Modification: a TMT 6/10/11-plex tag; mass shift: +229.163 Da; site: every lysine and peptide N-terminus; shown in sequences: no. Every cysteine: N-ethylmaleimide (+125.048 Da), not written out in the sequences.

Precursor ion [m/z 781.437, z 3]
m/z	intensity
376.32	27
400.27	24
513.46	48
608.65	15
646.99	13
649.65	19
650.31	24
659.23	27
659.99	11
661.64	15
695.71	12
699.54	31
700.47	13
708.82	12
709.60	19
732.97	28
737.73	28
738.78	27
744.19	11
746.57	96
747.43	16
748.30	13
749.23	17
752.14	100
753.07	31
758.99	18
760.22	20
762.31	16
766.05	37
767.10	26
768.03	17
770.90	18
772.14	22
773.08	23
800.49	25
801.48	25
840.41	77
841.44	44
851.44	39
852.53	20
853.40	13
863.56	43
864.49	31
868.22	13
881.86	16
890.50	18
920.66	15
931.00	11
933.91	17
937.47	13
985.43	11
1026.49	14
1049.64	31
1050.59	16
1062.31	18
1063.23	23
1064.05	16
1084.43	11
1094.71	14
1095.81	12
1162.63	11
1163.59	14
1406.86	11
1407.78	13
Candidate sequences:
#1 HGAISGVPPASLWPTPEQLR | 90%
Formula: C104[13C]4H169N28[15N]O29
Cleavages seen: 6 of 19
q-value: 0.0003
Organism: Mus musculus
Order not shown by the fragments: H1-I4, S5-V7, P8-L12, T15-L19
Annotation: 659.23 -> b12^2+ | 746.57 -> y13^2+ | 752.14 -> b13^2+ | 800.49 -> b14^2+ | 840.41 -> y7 | 841.44 -> y7 iso1 | 851.44 -> b7 | 852.53 -> b7 iso1 | 868.22 -> y16^2+ | 890.50 -> b16-H2O^2+ | 1026.49 -> y8 | 1084.43 -> b19^2+

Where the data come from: Source organism: Mus musculus. Digestion enzyme: trypsin. Spectra were recorded on LTQ Orbitrap Velos using CID fragmentation. Fragment masses are of low resolution, good to about 0.5 m/z.